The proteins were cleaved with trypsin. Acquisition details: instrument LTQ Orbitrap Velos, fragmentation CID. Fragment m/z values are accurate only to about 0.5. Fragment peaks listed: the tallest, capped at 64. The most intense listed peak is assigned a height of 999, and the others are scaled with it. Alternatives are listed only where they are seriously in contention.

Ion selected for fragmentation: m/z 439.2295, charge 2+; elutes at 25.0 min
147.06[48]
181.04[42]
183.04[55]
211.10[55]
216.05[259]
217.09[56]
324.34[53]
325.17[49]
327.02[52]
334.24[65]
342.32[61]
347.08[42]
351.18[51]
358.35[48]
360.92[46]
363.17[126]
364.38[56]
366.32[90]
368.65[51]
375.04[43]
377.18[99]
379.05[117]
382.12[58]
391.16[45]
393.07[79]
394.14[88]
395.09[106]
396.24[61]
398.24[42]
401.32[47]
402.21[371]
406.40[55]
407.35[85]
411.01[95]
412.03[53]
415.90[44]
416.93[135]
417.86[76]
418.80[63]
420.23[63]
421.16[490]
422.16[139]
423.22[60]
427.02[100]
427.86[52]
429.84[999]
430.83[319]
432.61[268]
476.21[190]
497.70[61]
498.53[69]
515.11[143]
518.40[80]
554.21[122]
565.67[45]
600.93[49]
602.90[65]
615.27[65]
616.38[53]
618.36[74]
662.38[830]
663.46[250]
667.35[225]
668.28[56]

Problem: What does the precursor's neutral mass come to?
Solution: Mass (neutral) 876.444 Da, computed as (m/z − 1.00728) × 2.

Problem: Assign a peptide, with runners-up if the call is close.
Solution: SQWITSR
Est. probability: 0.85
Not ruled out: something unlisted (confidence 0.15)

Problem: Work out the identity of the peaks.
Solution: {"b_2": 216.05, "y_3": 363.17, "b_3": 402.21, "precursor-H2O++": 429.84, "y_4": 476.21, "b_4": 515.11, "y_5": 662.38, "y_5 isotope": 663.46}

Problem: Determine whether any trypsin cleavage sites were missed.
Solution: No missed sites.

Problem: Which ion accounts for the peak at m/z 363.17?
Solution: That's y_3 at m/z 363.17, in other words the last 3 residues (TSR), charge 1+.